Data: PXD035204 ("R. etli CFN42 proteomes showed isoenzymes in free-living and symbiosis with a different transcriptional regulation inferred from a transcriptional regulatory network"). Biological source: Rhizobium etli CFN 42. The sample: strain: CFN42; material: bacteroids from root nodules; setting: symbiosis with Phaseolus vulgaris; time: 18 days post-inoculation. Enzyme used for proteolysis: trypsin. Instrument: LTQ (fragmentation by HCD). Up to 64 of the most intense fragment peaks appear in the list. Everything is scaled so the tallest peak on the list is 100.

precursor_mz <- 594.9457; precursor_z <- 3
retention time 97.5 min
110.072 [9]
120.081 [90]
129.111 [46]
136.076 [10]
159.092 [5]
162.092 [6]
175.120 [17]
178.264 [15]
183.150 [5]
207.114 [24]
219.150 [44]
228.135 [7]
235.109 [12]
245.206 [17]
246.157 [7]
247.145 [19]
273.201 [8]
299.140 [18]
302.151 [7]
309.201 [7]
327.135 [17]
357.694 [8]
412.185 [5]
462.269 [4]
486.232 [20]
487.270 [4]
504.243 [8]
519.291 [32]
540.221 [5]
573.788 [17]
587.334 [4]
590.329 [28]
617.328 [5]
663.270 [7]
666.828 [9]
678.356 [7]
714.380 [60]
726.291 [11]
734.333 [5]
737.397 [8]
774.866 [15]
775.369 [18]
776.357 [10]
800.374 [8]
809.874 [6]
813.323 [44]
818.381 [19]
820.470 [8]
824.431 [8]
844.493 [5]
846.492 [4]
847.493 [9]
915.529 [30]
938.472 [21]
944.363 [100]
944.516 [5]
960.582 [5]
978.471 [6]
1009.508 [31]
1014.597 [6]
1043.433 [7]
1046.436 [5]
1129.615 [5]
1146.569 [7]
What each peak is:
ion	m/z
y1 +R	175.120
y4 +STV	462.269
y5 +G	519.291
y6 +A	590.329
y7 +F	737.397
y8 +S	824.431
y9 +N	938.472
y10 +A	1009.508
y11 +H	1146.569
y11++	573.788
y12++ +W	666.828
y14++ +TD	774.866
y15++ +S	818.381
b2 +FS	235.109
b9	1046.436
y15-NH3++	809.874
a2	207.114
int(TDWH)	540.221
imm(H)	110.072
imm(F)	120.081
imm(W)	159.092
y14++ iso1	775.369
Best hit: FSTDWHANSFAGSTVR (99%)
Chemical formula: C79H111N23O25
Theoretical neutral mass: 1781.8121 Da
Error: +1.8 ppm
Intensity explained: 38%
Bonds covered: 12 of 15
Protein: Probable saccharide ABC transporter, ATP-binding protein (RHE_CH02028, Q2K8M4)
Species: Rhizobium etli
Residues whose order the peaks leave open: T3-D4, S13-V15